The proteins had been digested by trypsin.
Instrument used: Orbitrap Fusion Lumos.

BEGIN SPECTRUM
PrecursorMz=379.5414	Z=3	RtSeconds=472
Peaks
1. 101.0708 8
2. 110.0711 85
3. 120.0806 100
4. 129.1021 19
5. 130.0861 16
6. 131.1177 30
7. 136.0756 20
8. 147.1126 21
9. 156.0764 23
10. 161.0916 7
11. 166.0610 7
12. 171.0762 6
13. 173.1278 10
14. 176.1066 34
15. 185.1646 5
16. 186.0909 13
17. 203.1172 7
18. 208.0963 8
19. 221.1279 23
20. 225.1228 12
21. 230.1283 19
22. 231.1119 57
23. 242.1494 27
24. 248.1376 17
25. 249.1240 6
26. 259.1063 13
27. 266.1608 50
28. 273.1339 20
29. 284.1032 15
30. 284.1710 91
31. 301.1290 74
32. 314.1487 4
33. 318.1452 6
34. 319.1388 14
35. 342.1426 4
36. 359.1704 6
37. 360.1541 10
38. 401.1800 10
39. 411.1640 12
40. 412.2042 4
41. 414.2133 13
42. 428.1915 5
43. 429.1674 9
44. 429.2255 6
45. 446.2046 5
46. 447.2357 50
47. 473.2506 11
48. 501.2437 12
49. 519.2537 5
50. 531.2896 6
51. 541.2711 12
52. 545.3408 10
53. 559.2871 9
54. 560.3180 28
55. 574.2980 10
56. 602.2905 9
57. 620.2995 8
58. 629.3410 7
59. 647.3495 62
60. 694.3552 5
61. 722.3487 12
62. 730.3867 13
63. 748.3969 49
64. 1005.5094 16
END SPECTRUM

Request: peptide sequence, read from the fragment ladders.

For precursor m/z 379.5414 and charge 3+: neutral mass 1135.602 Da.

y ions read from the C-terminal end; the starting point is water plus a proton (19.018):
y1 147.1126: +128.0948 = K
y2 284.1710: +137.0584 = H
y3 447.2357: +163.0647 = Y
y4 560.3180: +113.0823 = L/I
y5 647.3495: +87.0315 = S
y6 748.3969: +101.0474 = T
From the last y ion to the whole peptide (MH+): 388.21 = unidentified residues

What the steps support is [388.21 Da]TSLYHK; they leave the rest open. L stands for leucine or isoleucine, which have the same mass.

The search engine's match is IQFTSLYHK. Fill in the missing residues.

388.21 = IQF (calculated 388.211)
The whole peptide comes to 1135.603 Da, against 1135.602 measured.

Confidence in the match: 99%
Interpreted peaks:
- 120.08: imm F
- 284.17: y2
- 110.07: imm H
- 301.13: int YH
- 647.35: y5
- 231.11: int FT-18
- 266.16: y2-18
- 447.24: y3
- 748.40: y6
- 560.32: y4
- 242.15: b2
- 221.13: int FT-28
- 147.11: y1
- 136.08: imm Y
- 273.13: int YH-28
- 129.10: y1-18
- 1005.51: y8-18
- 130.09: y1-17
- 414.21: int LYH
- 730.39: y6-18
- 225.12: b2-17
- 501.24: int SLYH
- 559.29: b5-18
- 101.07: imm Q
- 629.34: y5-18
- 429.23: y3-18
- 249.12: int FT